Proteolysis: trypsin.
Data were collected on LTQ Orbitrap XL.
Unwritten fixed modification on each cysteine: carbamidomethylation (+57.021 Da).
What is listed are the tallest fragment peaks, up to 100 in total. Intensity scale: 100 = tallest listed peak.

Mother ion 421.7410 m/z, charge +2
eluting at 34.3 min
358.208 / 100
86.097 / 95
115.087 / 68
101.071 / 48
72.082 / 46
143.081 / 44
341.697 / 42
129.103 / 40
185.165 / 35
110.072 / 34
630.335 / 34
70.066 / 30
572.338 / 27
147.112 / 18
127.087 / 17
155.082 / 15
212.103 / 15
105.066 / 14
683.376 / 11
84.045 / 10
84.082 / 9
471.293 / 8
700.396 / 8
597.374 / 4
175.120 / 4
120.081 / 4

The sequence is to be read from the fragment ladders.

The precursor is at m/z 421.7410, its charge is 2+, and its neutral mass is 841.467 Da.

From the C-terminus, the y series, with water plus one proton (19.018) as its origin:
y1 147.112: +128.094 = K
y3 358.208: +211.096 = maybe N + P; order not shown
y4 471.293: +113.085 = L/I
y5 572.338: +101.045 = T
y6 700.396: +128.058 = Q
Spacing between the final y ion and MH+: 142.08 = possibly A + A

The steps fix [142.08 Da]QTL[211.096 Da]K, where a mass stands for residues that they leave open. L = Leu or Ile.

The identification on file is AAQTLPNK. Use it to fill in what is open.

142.08 = AA (calculated 142.074)
211.096 = PN (calculated 211.096)
Peptide mass: 841.466 Da (calculated).

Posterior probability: 99%
Annotation: {"147.112": "y1", "358.208": "y3", "471.293": "y4", "572.338": "y5", "700.396": "y6", "143.081": "b2", "129.103": "y1-H2O", "683.376": "y6-NH3", "341.697": "y6-H2O++", "115.087": "a2", "212.103": "int PN", "70.066": "Imm-P", "84.045": "Imm-Q-NH3", "84.082": "Imm-K-NH3", "86.097": "Imm-L/I", "101.071": "Imm-Q"}